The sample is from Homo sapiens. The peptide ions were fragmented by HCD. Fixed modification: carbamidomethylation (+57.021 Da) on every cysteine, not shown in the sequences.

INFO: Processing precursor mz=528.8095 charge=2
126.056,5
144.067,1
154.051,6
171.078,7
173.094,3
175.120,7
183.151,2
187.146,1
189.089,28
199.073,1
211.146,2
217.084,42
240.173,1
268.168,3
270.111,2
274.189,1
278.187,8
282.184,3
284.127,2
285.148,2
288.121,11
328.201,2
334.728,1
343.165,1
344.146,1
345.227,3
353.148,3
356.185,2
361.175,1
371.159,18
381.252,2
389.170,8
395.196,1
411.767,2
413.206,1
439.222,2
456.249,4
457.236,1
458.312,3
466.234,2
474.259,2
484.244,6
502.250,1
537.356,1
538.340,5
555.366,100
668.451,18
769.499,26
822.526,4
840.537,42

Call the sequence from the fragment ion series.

Precursor neutral mass is 1055.604 Da (m/z 528.8095, charge state 2+).

For the y series, read from the C-terminus and start from water plus a proton (19.018):
y1 175.120: +156.102 = R
y2 274.189: +99.069 = V
y3 345.227: +71.038 = A
y4 458.312: +113.085 = L/I
y5 555.366: +97.054 = P
y6 668.451: +113.085 = L/I
y7 769.499: +101.048 = T
y8 840.537: +71.038 = A
Beyond the last y ion, up to the whole peptide (MH+): 216.07 = a gap that could be D + T, or E + S

b ladder (N-terminus first), start = proton (1.007):
b2 217.084: +216.077 = a gap that could be D + T, or E + S
b3 288.121: +71.037 = A
b4 389.170: +101.049 = T
b5 502.250: +113.080 = L/I

Partial sequence: [216.077 Da]ATLPLAVR. Leu and Ile weigh the same, so both are written L.

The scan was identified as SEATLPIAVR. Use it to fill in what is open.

216.077 = SE (calculated 216.075)
Its calculated mass is 1055.598 Da, and the precursor gives 1055.604.

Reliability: 99%
Interpreted peaks: [(175.12, "y1"), (274.19, "y2"), (345.23, "y3"), (458.31, "y4"), (555.37, "y5"), (278.19, "y5^2"), (668.45, "y6"), (334.73, "y6^2"), (769.50, "y7"), (840.54, "y8"), (217.08, "b2"), (288.12, "b3"), (389.17, "b4"), (502.25, "b5"), (328.20, "y3-NH3"), (538.34, "y5-NH3"), (822.53, "y8-H2O"), (411.77, "y8-H2O^2"), (199.07, "b2-H2O"), (270.11, "b3-H2O"), (371.16, "b4-H2O"), (484.24, "b5-H2O"), (189.09, "a2"), (361.18, "a4"), (474.26, "a5"), (173.09, "int(AT)"), (183.15, "int(LP-CO)"), (211.15, "int(LP)"), (282.18, "int(PIA)"), (381.25, "int(PIAV)")]